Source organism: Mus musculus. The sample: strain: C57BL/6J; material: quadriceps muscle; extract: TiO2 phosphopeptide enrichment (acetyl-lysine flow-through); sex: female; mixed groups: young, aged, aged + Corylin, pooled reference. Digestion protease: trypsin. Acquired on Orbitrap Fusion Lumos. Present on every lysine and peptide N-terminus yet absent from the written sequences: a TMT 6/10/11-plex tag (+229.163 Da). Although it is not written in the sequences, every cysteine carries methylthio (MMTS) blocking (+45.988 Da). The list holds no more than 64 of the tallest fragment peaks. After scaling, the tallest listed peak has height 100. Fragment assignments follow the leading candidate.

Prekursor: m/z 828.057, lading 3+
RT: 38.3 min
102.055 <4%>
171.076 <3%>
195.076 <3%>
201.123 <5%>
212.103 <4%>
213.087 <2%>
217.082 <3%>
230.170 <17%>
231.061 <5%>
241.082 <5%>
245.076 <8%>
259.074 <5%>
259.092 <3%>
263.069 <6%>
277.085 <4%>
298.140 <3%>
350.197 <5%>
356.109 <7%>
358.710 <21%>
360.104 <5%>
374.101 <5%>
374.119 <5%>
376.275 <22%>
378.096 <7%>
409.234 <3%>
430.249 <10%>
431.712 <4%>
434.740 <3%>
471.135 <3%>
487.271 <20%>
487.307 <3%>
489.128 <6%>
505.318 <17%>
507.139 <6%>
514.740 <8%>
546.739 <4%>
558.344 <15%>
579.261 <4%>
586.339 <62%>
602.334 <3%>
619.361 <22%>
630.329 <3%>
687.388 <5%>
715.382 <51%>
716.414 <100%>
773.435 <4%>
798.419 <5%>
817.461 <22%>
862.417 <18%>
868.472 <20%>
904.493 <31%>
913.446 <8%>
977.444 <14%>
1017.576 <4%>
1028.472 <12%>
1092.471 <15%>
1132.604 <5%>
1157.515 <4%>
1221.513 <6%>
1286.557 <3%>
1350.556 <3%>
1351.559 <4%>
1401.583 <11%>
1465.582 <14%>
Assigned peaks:
y1 +K: 376.275
y2 +E: 505.318
y3 +N: 619.361
y4 +P: 716.414
y4²⁺: 358.710
y5 +T: 817.461
y5²⁺: 409.234
y6 +S: 904.493
y7 +L: 1017.576
y8 +D: 1132.604
b2 +EA: 430.249
b3 +G: 487.271
b4 +V: 586.339
b5 +E: 715.382
b6 +M[+15.9949]: 862.417
b7 +D: 977.444
b8 +D: 1092.471
b9 +E: 1221.513
b10 +E: 1350.556
b11 +D: 1465.582
y2-H2O: 487.307
y3-NH3: 602.334
y4-NH3²⁺: 350.197
b6-CH4SO: 798.419
b7-CH4SO: 913.446
b8-CH4SO: 1028.472
b9-CH4SO: 1157.515
b10-CH4SO: 1286.557
b11-CH4SO: 1401.583
a4: 558.344
a5: 687.388
internal LS: 201.123
internal PN: 212.103
internal DE-CO: 217.082
internal DD: 231.061
internal EE-H2O: 241.082
internal DE: 245.076
internal EM[+15.9949]-H2O: 259.074
internal EE: 259.092
internal M[+15.9949]D: 263.069
internal EM[+15.9949]: 277.085
internal DEE-H2O: 356.109
internal DDE: 360.104
internal DEE: 374.119
internal M[+15.9949]DD: 378.096
internal EM[+15.9949]DD: 507.139
imm(E): 102.055
whole tag: 230.170
b10 13C: 1351.559
Peptide: EAGVEM[+15.9949]DDEEDLSTPNEK, 0.99
Molecular formula: C96[13C]8H166N22[15N]2O43S
Matched intensity: 89%
Backbone bonds with an ion: 16 of 17
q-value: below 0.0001
Source protein: Aspartate--tRNA ligase, cytoplasmic (Dars1, Q922B2)
Location: 357-374
Observed mass: 2481.149 Da
Residues the ladder does not order: E1-A2